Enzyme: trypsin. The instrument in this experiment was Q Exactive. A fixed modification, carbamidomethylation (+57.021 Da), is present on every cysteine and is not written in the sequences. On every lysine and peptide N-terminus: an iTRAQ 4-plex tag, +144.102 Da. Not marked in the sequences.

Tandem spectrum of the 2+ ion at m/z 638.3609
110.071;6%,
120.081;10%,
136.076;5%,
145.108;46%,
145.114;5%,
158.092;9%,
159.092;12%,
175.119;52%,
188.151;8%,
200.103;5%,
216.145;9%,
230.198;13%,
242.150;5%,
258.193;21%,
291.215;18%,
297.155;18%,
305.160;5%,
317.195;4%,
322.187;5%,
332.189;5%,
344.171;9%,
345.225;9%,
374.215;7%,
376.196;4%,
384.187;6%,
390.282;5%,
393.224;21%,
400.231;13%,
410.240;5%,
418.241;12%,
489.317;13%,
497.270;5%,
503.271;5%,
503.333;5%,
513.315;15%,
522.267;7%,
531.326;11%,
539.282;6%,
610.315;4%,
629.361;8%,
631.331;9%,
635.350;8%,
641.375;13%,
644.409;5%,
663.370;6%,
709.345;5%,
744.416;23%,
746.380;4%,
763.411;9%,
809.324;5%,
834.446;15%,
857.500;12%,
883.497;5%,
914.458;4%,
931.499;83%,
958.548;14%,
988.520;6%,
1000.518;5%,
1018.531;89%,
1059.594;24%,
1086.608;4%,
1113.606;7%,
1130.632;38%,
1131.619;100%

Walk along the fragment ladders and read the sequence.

Neutral precursor mass: 1274.707 Da, from m/z 638.3609 at charge 2+.

y ions, from the C-terminus, starting at water plus a proton (19.018):
y1 175.119: +156.101 = R
y2 322.187: +147.068 = F
y3 393.224: +71.037 = A
y4 522.267: +129.043 = E
y5 635.350: +113.083 = L/I
y6 763.411: +128.061 = Q
y7 834.446: +71.035 = A
y8 931.499: +97.053 = P
y9 1018.531: +87.032 = S
Remainder from the last y ion to MH+: 257.18 = L/I with the terminal +144.10

We read the b series from the N-terminus, starting from a proton (1.007):
b1 258.193: +257.186 = L/I with the terminal +144.10
b2 345.225: +87.032 = S
b4 513.315: +168.090 = a gap that could be A + P
b5 641.375: +128.060 = Q
b7 883.497: +242.122 = a gap that could be E + L/I
Step from the last b ion to MH+ less water: 374.21 = an unresolved gap

Peptide match LSPAQLEAFR; calc. mass 1274.710 Da. The ladders do not distinguish L from I.

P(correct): 99%
Annotated peaks:
m/z 120.081: imm. F
m/z 145.108: tag ion
m/z 158.092: y1-NH3
m/z 175.119: y1
m/z 200.103: int(AQ)
m/z 230.198: a1
m/z 242.150: int(QL)
m/z 258.193: b1
m/z 297.155: int(PAQ)
m/z 305.160: y2-NH3
m/z 322.187: y2
m/z 345.225: b2
m/z 376.196: y3-NH3
m/z 384.187: int(SPAQ)
m/z 393.224: y3
m/z 410.240: int(PAQL)
m/z 513.315: b4
m/z 522.267: y4
m/z 539.282: int(PAQLE)
m/z 610.315: int(PAQLEA)
m/z 629.361: precursor-H2O++
m/z 635.350: y5
m/z 641.375: b5
m/z 746.380: y6-NH3
m/z 763.411: y6
m/z 834.446: y7
m/z 883.497: b7
m/z 931.499: y8
m/z 1000.518: y9-H2O
m/z 1018.531: y9